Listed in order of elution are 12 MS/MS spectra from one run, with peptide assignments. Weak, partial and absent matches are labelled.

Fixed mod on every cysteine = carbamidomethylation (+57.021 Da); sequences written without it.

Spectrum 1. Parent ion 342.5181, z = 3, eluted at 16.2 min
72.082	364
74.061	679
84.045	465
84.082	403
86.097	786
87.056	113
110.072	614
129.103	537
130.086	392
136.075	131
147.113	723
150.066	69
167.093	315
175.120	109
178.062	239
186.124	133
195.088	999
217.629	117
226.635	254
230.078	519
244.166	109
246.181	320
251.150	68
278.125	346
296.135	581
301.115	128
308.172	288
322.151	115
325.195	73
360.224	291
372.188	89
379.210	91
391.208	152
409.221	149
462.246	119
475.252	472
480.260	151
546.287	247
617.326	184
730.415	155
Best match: TGHLAAN[Deamidated]NVK
Conf.: very likely, 90%
Could also be: TGHLAANN[Deamidated]VK - long shot, 10%
The site of the modification is ambiguous.
Formula: C43H72N14O15 | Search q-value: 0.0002 | Species: Caenorhabditis elegans | Order not fixed by the main ion series: T1-H3
Ion assignments, taking the likeliest candidate: internal GH 195.088 | imm. L/I 86.097 | y1 147.113 | y1^2+ 74.061 | imm. H 110.072 | b3 296.135 | y1-18 129.103 | internal N[Deamidated]N 230.078 | y4 475.252 | imm. K-17 84.082 | y1-17 130.086 | imm. V 72.082 | b3-18 278.125 | y2 246.181 | internal GH-28 167.093 | y3 360.224 | internal GHL 308.172 | y5 546.287 | y6 617.326 | y7 730.415 | b4-18 391.208 | b5 480.260 | b4 409.221 | internal AN[Deamidated]N 301.115 | b5-18 462.246 | imm. N 87.056 | internal GHLA 379.210 | internal HL 251.150

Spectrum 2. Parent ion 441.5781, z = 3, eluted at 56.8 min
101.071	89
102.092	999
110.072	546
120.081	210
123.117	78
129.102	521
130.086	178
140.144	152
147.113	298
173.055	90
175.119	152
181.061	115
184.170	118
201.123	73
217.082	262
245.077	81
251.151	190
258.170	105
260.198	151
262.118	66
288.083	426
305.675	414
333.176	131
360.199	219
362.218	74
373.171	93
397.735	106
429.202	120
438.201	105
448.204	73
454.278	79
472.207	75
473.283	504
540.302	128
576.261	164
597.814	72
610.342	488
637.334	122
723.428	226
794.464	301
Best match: KN[Deamidated]GDIALHLNAR
Conf.: near certain, 99%
Formula: C56H95N19O18 | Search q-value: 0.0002 | Species: Caenorhabditis elegans | Order not fixed by the main ion series: G3-D4, N10-A11
Ion assignments: imm. H 110.072 | y4 473.283 | y5 610.342 | internal N[Deamidated]GD 288.083 | y5^2+ 305.675 | y7 794.464 | y6 723.428 | y3 360.199 | y1 175.119 | y10^2+ 540.302 | y7^2+ 397.735 | y8^2+ 454.278 | y6^2+ 362.218 | y11^2+ 597.814

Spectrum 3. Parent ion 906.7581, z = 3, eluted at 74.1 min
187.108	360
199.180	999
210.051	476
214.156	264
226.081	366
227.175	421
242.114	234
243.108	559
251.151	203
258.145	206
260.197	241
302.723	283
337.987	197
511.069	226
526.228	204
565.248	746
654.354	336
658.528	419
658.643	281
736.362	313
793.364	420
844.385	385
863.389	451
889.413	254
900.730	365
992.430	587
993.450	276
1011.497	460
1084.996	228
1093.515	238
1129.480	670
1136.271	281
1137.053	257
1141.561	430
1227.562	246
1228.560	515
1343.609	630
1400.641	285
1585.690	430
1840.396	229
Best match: SVEESSNKDEIVSALHEDQQESTR isolated at M+1
Conf.: very likely, 90%
Formula: C109H177N33O48 | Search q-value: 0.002 | Species: Caenorhabditis elegans | Order not fixed by the main ion series: S1-V2, E3-S5, S6-V12, S13-L15, D18-R24
Ion assignments: y9^2+ 565.248 | y9 1129.480 | y8 992.430 | y7 863.389 | y22^3+ 844.385 | b2 187.108 | y12 1400.641 | y19^2+ 1093.515 | y19-17^2+ 1084.996 | internal VSA 258.145

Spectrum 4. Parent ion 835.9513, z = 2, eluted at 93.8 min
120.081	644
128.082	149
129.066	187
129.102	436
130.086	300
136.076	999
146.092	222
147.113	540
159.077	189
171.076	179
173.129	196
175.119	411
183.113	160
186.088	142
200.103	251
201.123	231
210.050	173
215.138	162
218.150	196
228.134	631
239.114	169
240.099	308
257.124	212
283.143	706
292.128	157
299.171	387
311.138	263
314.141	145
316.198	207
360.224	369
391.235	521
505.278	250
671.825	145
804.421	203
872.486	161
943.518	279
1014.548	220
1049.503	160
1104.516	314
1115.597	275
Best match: LNAQQTAAAEQAIAAAK isolated at M+1
Conf.: near certain, 99%
Formula: C70H120N22O25 | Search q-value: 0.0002 | Species: Caenorhabditis elegans | Order not fixed by the main ion series: L1-N2, T6-A7, A9-I13
Ion assignments: b2 228.134 | y1 147.113 | y1-18 129.102 | b3 299.171 | y4 360.224 | y1-17 130.086 | y10 943.518 | y12 1115.597 | y2-17 201.123 | y2 218.150 | y9 872.486

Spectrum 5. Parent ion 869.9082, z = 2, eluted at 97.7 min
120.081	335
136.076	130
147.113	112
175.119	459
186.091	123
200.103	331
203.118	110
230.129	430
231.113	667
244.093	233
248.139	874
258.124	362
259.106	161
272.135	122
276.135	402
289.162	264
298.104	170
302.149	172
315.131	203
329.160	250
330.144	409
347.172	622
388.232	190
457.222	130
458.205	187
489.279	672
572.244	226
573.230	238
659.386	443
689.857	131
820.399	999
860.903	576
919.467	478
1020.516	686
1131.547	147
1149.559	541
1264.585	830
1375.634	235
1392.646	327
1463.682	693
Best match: no reliable match

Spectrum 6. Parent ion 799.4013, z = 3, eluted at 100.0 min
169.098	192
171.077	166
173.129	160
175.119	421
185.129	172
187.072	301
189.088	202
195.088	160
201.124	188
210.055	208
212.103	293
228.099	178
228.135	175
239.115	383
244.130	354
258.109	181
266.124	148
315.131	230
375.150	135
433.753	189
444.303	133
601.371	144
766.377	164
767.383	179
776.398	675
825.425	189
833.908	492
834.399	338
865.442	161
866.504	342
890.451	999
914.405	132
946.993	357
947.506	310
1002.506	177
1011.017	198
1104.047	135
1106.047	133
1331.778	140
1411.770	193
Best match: STGEQIIDSGHFAADHIGDRLR isolated at M+1
Conf.: very likely, 90%
Formula: C101H159N33O35 | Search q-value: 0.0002 | Species: Caenorhabditis elegans | Order not fixed by the main ion series: S1-T2, G3-E4, S9-D15, H16-D19, R20-L21
Ion assignments: y16^2+ 890.451 | y14^2+ 776.398 | y15^2+ 833.908 | y1 175.119 | y17^2+ 946.993 | y7 866.504 | internal GE 187.072 | internal GEQ 315.131 | b2 189.088 | y18^2+ 1011.017 | y7^2+ 433.753 | internal EQ 258.109 | y14-18^2+ 767.383 | b3-18 228.099 | y18-17^2+ 1002.506 | b2-18 171.077 | internal GH 195.088 | b4 375.150 | y20^2+ 1104.047 | y3 444.303 | b9-17 914.405

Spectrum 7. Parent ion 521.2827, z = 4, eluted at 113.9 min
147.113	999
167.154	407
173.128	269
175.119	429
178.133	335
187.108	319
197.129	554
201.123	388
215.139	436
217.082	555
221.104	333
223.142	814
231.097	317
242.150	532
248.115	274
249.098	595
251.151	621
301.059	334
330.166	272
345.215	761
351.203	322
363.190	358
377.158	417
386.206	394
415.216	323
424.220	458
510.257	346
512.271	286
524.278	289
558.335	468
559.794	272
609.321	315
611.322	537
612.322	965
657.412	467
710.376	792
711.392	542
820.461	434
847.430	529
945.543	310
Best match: LQQHLTEIASLHTVFSEK isolated at M+1
Conf.: near certain, 99%
Formula: C93H149N25O29 | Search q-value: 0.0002 | Species: Caenorhabditis elegans | Order not fixed by the main ion series: L1-Q2, Q3-I8, S10-L11, S16-E17
Ion assignments: y1 147.113 | y6 710.376 | b2 242.150 | y7 847.430 | y7^2+ 424.220 | y3 363.190 | y4 510.257 | y7-18^2+ 415.216 | y5 609.321 | y9^2+ 524.278 | y10^2+ 559.794

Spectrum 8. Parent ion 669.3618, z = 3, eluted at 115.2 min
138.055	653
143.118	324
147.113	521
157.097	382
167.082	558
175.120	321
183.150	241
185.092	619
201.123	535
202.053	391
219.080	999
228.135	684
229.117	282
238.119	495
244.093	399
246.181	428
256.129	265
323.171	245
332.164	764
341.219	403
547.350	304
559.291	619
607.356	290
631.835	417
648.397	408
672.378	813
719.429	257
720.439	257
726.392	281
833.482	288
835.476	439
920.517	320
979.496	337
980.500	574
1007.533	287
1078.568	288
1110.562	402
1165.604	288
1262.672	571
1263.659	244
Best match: AM[Oxidation]ILNLAPSASSNATTTVVK isolated at M+1
Conf.: near certain, 99%
Formula: C85H149N23O30S | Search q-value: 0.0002 | Species: Caenorhabditis elegans | Order not fixed by the main ion series: A1-M2, L4-N5, T16-V18
Ion assignments: b2 219.080 | b6 672.378 | b3 332.164 | internal LN 228.135 | internal PS 185.092 | b5 559.291 | y13 1262.672 | internal PS-18 167.082 | internal TV 201.123 | y1 147.113 | internal APS-18 238.119 | y2 246.181 | y13^2+ 631.835 | y6 648.397 | internal ILN 341.219 | internal PS-28 157.097 | y9 920.517 | y5 547.350 | y8 833.482 | y12 1165.604 | y11 1078.568 | y10 1007.533 | b7-17 726.392 | internal APS 256.129 | y7 719.429

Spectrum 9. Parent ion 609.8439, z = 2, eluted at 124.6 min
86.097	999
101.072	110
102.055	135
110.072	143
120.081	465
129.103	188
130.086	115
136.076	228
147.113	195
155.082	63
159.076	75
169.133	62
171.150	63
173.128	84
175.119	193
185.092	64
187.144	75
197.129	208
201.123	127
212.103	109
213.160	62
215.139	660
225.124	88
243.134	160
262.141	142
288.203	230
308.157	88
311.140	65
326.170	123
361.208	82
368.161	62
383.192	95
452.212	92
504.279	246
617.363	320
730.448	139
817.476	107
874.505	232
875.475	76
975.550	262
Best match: ELTGSILSEIR isolated at M+1
Conf.: near certain, 99%
Formula: C52H92N14O19 | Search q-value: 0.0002 | Species: Caenorhabditis elegans | Order not fixed by the main ion series: E1-L2, S8-E9
Ion assignments: imm. L/I 86.097 | a2 215.139 | y5 617.363 | y9 975.550 | y4 504.279 | y8 874.505 | y2 288.203 | y1 175.119 | b2 243.134 | y6 730.448 | a1 102.055 | internal SI 201.123 | b3-18 326.170 | y7 817.476 | b4-18 383.192 | b2-18 225.124 | internal SI-28 173.128 | internal TG 159.076

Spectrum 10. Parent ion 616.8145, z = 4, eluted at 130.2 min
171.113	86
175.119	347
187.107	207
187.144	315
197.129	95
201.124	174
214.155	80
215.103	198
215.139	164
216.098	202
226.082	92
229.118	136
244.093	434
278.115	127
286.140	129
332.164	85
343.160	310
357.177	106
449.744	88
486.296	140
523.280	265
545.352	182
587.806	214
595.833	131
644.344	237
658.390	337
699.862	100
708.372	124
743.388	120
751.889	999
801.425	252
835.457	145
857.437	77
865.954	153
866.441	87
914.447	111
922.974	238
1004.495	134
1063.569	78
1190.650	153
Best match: VDQLYNEVSQLEFHTDTLRR isolated at M+1
Conf.: near certain, 99%
Formula: C107H167N31O36 | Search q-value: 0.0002 | Species: Caenorhabditis elegans | Order not fixed by the main ion series: V1-D2, H14-D16, T17-R19
Ion assignments: y12^2+ 751.889 | internal DQ 244.093 | y1 175.119 | internal TL-28 187.144 | b3 343.160 | y8^2+ 523.280 | y13^2+ 801.425 | y15^2+ 922.974 | y10^2+ 644.344 | y9^2+ 587.806 | a2 187.107 | internal SQ 216.098 | b2 215.103 | y4 545.352 | internal EV-28 201.124 | internal TL 215.139 | y14^2+ 865.954 | internal EV 229.118 | y16^2+ 1004.495 | internal YN 278.115 | y11^2+ 708.372 | y15-17^2+ 914.447 | internal DQL 357.177 | y11-17^2+ 699.862 | internal TL-18 197.129 | y7^2+ 449.744 | y14-17^2+ 857.437

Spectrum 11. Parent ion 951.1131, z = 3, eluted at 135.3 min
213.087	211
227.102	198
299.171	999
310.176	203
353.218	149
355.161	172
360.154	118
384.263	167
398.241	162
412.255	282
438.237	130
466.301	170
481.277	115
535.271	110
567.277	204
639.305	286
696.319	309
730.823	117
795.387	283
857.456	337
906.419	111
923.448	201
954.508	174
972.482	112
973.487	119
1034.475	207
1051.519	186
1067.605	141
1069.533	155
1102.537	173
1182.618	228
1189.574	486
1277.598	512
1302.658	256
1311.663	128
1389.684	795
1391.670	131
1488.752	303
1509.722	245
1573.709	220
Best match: LPDFIRDPIDEM[Oxidation]DPEQQVEEQYK isolated at M+1
Conf.: near certain, 99%
Formula: C124H188N30O45S | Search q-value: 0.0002 | Species: Caenorhabditis elegans | Order not fixed by the main ion series: L1-D7, M12-D13, P14-E15, Y22-K23
Ion assignments: y10 1277.598 | b7 857.456 | y5 696.319 | y10^2+ 639.305 | y6 795.387 | b13-64 1509.722 | b10 1182.618 | b13 1573.709 | internal PD 213.087 | y8-17 1034.475 | y4 567.277 | y2 310.176 | y7 923.448 | internal PE 227.102 | y8 1051.519 | b8 954.508 | internal PEQ 355.161 | b9 1067.605 | y3 438.237 | b11 1311.663 | internal PDF 360.154 | y7-17 906.419

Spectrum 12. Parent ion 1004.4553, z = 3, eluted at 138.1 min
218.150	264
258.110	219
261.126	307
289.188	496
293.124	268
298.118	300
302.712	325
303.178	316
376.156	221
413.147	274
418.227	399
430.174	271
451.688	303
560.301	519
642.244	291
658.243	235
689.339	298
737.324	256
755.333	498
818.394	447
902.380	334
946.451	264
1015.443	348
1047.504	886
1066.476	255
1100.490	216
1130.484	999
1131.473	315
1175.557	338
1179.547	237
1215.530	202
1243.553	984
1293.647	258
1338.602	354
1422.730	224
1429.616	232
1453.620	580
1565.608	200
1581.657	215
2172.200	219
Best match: HSTDNSLM[Oxidation]LDIWQDYQTQEEAAEAAK isolated at M+1
Conf.: near certain, 99%
Formula: C127H192N34O49S | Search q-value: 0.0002 | Species: Caenorhabditis elegans | Order not fixed by the main ion series: H1-S6, A25-K26
Ion assignments: b10 1130.484 | b11 1243.553 | y10 1047.504 | y13 1453.620 | y6 560.301 | b7 755.333 | y3 289.188 | y8 818.394 | y4 418.227 | y12 1338.602 | b9 1015.443 | y11 1175.557 | b8 902.380 | internal LM[Oxidation] 261.126 | b8^2+ 451.688 | y7 689.339 | b6 642.244 | internal WQD 430.174 | y9 946.451 | y2 218.150 | b7-18 737.324 | b10-64 1066.476 | b12 1429.616 | internal M[Oxidation]LD 376.156 | internal QE 258.110

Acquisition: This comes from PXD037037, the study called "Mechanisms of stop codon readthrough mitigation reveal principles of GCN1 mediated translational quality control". The study covers Caenorhabditis elegans and Homo sapiens. Protease for the digest: trypsin. Instrument = Q Exactive HF; fragmentation = HCD.